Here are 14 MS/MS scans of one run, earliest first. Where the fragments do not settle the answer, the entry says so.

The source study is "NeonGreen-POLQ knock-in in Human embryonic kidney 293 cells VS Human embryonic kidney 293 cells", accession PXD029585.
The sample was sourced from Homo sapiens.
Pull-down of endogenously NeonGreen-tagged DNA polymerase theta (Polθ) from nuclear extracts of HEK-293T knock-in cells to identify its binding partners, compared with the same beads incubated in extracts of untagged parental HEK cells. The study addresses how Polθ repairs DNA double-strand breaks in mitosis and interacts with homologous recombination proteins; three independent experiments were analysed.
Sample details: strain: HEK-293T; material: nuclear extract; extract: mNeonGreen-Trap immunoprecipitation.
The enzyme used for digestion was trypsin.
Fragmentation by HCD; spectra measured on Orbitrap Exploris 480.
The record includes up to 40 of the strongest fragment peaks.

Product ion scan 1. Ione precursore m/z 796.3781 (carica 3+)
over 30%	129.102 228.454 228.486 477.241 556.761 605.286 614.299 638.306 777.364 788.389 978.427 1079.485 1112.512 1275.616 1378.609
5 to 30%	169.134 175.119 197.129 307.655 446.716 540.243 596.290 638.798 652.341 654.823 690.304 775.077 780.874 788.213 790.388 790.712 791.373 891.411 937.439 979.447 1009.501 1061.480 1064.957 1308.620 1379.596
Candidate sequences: {"LKESGHGNSVCPVTSNYHSSQR": 0.98}
Modified residues: none
Chemical formula: C98H155N33O35S
Monoisotopic mass: 2386.1084 Da
From protein: Sentrin-specific protease 2 (SENP2, Q9HC62)
Labelled peaks: internal PV-CO at 169.134, y1 at 175.119, internal PV at 197.129, y5++ at 307.655, b9-H2O++ at 446.716, y4 at 477.241, y9++ at 540.243, b11++ at 556.761, y5-H2O at 596.290, b12++ at 605.286, y5 at 614.299, y11++ at 638.306, b6 at 652.341, b13++ at 654.823, y6 at 777.364, y7 at 891.411, y8 at 978.427, b10 at 1009.501, y9-H2O at 1061.480, y20-NH3++ at 1064.957, y9 at 1079.485, b11 at 1112.512, y11 at 1275.616, b13 at 1308.620, y12 at 1378.609

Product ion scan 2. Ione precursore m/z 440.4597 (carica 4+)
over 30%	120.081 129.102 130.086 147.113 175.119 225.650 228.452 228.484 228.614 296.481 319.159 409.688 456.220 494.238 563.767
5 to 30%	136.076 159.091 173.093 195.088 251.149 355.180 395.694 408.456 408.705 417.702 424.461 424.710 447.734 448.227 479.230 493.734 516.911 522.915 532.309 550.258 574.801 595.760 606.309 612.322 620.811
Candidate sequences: {"M[+15.9949]RRDGWPAM[+15.9949]GIHGDK": 0.90}
Modified residues: oxidation on M1 and oxidation on M9
Chemical formula: C73H115N25O22S2
Monoisotopic mass: 1757.8090 Da
From protein: Probable ATP-dependent RNA helicase DDX5 (DDX5, P17844)
Labelled peaks: y1-H2O at 129.102, y1-NH3 at 130.086, y1 at 147.113, Imm-W at 159.091, y4++ at 228.614, y3 at 319.159, b6++ at 409.688, prec-CH4SO++++ at 424.461, prec-CH4SO++++ isotope at 424.710, y4 at 456.220, b8++ at 493.734, b10++ at 595.760

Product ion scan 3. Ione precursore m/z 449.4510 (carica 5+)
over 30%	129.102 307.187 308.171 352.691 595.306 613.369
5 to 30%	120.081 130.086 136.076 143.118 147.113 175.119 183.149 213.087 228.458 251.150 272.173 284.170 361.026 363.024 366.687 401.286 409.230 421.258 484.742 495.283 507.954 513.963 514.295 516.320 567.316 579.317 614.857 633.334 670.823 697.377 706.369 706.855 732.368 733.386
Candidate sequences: {"GLHLPDAGSGRQPALRPHVHK": 0.90}
Modified residues: none
Chemical formula: C98H159N35O26
Monoisotopic mass: 2242.2196 Da
From protein: Insulin gene enhancer protein ISL-2 (ISL2, Q96A47)
Labelled peaks: y1-H2O at 129.102, y1-NH3 at 130.086, a2 at 143.118, y1 at 147.113, y2 at 284.170, b3 at 308.171, b7++ at 352.691, b4 at 421.258, y14+++ at 513.963, y14+++ isotope at 514.295, b12++ at 595.306, b6 at 633.334

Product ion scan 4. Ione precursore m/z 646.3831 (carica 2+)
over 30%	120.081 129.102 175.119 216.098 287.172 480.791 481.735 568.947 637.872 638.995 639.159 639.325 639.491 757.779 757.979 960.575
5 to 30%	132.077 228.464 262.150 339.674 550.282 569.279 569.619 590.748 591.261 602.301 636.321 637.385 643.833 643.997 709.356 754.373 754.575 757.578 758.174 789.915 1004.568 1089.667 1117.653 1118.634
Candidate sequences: {"SAGVPSRVIHIR": 0.90}
Modified residues: none
Chemical formula: C56H98N20O15
Monoisotopic mass: 1290.7521 Da
From protein: Polypyrimidine tract-binding protein 1 (PTBP1, P26599)
Labelled peaks: y1 at 175.119, b3 at 216.098, y8-NH3++ at 480.791, prec-H2O++ at 637.385, prec-NH3++ at 637.872, y8-NH3 at 960.575, b10 at 1004.568, b11 at 1117.653

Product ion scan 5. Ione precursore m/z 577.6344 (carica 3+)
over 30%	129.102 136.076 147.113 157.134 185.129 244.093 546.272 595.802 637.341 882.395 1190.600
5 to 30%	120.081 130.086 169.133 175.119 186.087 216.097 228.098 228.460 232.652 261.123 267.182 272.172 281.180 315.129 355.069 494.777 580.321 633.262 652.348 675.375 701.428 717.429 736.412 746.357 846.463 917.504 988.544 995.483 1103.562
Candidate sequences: {"RGAPQDQELVGPGPPGR": 0.90}
Modified residues: none
Chemical formula: C73H119N25O24
Monoisotopic mass: 1729.8860 Da
From protein: Motile sperm domain-containing protein 3 (MOSPD3, O75425)
Labelled peaks: y1 at 175.119, y6 at 580.321, y7 at 637.341, y8 at 736.412, b8 at 882.395, b9 at 995.483

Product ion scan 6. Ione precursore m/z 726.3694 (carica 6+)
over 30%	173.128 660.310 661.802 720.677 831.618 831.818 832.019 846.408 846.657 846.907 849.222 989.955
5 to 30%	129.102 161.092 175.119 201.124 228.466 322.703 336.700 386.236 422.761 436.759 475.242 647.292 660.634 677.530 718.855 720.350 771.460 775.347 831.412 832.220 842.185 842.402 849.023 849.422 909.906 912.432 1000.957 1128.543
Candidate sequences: {"LSPARHPLVPNQGDHSAHLPRPQQHFLPNQAHQGDHYR": 0.60}
Labelled peaks: a2 at 173.128, y1 at 175.119, b2 at 201.124, b8++ at 436.759, y3 at 475.242, y5 at 647.292, y11++ at 661.802, y6 at 775.347

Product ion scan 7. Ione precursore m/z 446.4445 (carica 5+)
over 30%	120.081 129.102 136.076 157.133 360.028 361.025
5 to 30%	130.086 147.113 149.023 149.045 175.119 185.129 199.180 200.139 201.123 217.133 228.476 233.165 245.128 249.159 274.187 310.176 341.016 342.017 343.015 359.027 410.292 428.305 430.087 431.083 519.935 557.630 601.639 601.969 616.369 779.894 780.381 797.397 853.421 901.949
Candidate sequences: {"LAIKPFYQNKDITKEEYK": 0.90}
Modified residues: none
Chemical formula: C104H162N24O30
Monoisotopic mass: 2227.1889 Da
From protein: Protein SCAF11 (SCAF11, Q99590)
Labelled peaks: Imm-F at 120.081, y1-H2O at 129.102, y1-NH3 at 130.086, Imm-Y at 136.076, y1 at 147.113, a2 at 157.133, b2 at 185.129, y2 at 310.176, y14+++ at 601.639, y14+++ isotope at 601.969, y12++ at 779.894, y6-NH3 at 780.381, y6 at 797.397, y13++ at 853.421, y14++ at 901.949

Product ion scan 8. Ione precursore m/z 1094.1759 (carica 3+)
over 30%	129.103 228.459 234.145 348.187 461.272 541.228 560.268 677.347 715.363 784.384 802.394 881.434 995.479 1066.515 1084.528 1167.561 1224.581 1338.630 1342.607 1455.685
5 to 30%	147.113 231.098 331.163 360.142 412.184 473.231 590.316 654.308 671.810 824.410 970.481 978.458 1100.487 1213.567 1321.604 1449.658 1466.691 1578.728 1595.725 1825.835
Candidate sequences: {"LEKGESASPANEEITEEQNGTANGFSEINSK": 0.99}
Modified residues: none
Chemical formula: C135H214N38O57
Monoisotopic mass: 3279.5015 Da
From protein: Polycomb protein SUZ12 (SUZ12, Q15022)
Labelled peaks: y1-H2O at 129.103, y1 at 147.113, internal TE at 231.098, y2 at 234.145, y3-NH3 at 331.163, y3 at 348.187, internal TEE at 360.142, internal PANE at 412.184, y4 at 461.272, internal PANEE at 541.228, y5 at 590.316, internal PANEEI at 654.308, b13++ at 671.810, y6 at 677.347, b7 at 715.363, b8-H2O at 784.384, b8 at 802.394, y7 at 824.410, y8 at 881.434, b10 at 970.481, y9-NH3 at 978.458, y9 at 995.479, y10 at 1066.515, b11 at 1084.528, y11 at 1167.561, b12 at 1213.567, y12 at 1224.581, y13-NH3 at 1321.604, y13 at 1338.630, b13 at 1342.607, y14-NH3 at 1449.658, b14 at 1455.685, y14 at 1466.691, y15 at 1595.725, y17 at 1825.835

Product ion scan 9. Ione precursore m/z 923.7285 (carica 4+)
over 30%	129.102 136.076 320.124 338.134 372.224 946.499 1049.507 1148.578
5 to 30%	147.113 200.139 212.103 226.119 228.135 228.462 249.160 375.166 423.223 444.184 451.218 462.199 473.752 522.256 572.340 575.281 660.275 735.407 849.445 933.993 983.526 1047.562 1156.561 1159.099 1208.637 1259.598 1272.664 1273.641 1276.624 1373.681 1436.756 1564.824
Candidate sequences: {"SSYIAASTAKPPKEILKEADTDVQVCPNYSIPQK": 0.90}
Modified residues: none
Chemical formula: C163H263N41O54S
Monoisotopic mass: 3690.8815 Da
From protein: tRNA (guanine(27)-N(2))-dimethyltransferase (TRMT1L, Q7Z2T5)
Labelled peaks: y1-H2O at 129.102, Imm-Y at 136.076, y1 at 147.113, internal AK at 200.139, internal PN at 212.103, internal PQ at 226.119, internal VQ at 228.135, b3-H2O at 320.124, b3 at 338.134, y3 at 372.224, internal PNY at 375.166, a4 at 423.223, b4 at 451.218, internal PNYS at 462.199, y8++ at 473.752, b5 at 522.256, y5 at 572.340, b6-H2O at 575.281, y6 at 735.407, y7 at 849.445, y8 at 946.499, y9 at 1049.507, y10 at 1148.578, b22++ at 1159.099, b23++ at 1208.637, y11-NH3 at 1259.598, b24++ at 1272.664, y11 at 1276.624

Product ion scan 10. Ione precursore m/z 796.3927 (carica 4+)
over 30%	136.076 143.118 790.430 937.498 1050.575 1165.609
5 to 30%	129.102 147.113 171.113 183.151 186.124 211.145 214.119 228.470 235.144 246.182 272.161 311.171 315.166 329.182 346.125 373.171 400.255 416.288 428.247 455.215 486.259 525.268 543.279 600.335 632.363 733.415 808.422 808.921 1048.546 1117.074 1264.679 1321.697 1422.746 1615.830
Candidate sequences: {"YVYVWHCPQGPGLETPLVADTSGAYFRR": 0.60}
Labelled peaks: Imm-Y at 136.076, a2 at 235.144, b4 at 525.268
Probably mixed in: NVTEDLVPIEDIPDVHPDLQK, charge 3, m/z 796.08; its peaks: y1 at 147.113, b2 at 214.119, b3 at 315.166, y5 at 600.335, y9 at 1048.546, y14 at 1615.830

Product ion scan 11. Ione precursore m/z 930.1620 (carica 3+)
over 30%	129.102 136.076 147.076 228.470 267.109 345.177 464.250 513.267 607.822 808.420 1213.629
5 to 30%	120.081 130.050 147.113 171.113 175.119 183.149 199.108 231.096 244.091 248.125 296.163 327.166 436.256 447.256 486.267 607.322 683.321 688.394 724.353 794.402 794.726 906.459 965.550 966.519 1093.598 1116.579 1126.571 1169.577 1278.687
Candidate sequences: {"KLPNWQMEVSKLNDIALPPTPAPTQ": 0.90}
Modified residues: none
Chemical formula: C126H202N32O37S
Monoisotopic mass: 2787.4629 Da
From protein: Krueppel-like factor 10 (KLF10, Q13118)
Labelled peaks: y1-NH3 at 130.050, y1 at 147.076, y2-NH3 at 231.096, y2 at 248.125, internal PPT at 296.163, y3-H2O at 327.166, y3 at 345.177, b4-NH3 at 436.256, internal PPTPA at 464.250, y5 at 513.267, y8 at 808.420, b9 at 1126.571

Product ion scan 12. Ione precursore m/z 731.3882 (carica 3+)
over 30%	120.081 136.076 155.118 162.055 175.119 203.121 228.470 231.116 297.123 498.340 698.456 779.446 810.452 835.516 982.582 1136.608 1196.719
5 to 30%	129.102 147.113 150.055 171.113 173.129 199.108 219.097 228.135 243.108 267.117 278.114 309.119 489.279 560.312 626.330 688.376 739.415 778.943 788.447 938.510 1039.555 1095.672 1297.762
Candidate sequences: {"VMYNQSTATTLFHSLPLLR": 0.99}
Modified residues: none
Chemical formula: C99H158N26O28S
Monoisotopic mass: 2191.1460 Da
From protein: Phosphatidylinositol N-acetylglucosaminyltransferase subunit A (PIGA, P37287)
Labelled peaks: Imm-F at 120.081, Imm-Y at 136.076, y1 at 175.119, a2 at 203.121, b2 at 231.116, internal NQ at 243.108, internal YN at 278.114, y4 at 498.340, y6 at 698.456, y14++ at 778.943, y14++ isotope at 779.446, y7 at 835.516, y8 at 982.582, y9 at 1095.672, y10 at 1196.719, y11 at 1297.762

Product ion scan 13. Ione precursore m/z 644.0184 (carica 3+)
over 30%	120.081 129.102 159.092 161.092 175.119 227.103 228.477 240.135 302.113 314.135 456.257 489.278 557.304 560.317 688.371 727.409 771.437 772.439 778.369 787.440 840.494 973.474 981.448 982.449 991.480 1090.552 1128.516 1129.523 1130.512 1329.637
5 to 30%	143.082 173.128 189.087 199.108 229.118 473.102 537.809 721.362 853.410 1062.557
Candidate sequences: {"ADVERYVASVLGLTPSPR": 0.90}
Modified residues: none
Chemical formula: C85H140N24O27
Monoisotopic mass: 1929.0320 Da
Labelled peaks: y1 at 175.119, y4 at 456.257, y5 at 557.304, y7 at 727.409, y8 at 840.494, b9-H2O at 973.474, b9 at 991.480, a10 at 1062.557, b10 at 1090.552

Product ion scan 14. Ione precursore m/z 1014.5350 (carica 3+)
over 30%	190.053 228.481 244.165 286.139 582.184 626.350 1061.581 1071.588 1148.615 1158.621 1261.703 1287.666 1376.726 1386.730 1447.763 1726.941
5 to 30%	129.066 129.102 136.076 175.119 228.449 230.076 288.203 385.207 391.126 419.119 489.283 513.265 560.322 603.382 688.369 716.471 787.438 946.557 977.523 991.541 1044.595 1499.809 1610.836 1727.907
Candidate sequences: {"KVLTYSDLANTAQQSETFQFLADILPK": 0.60}
Labelled peaks: y1-H2O at 129.102, Imm-Y at 136.076, y2 at 244.165, b9 at 991.541, y9 at 1044.595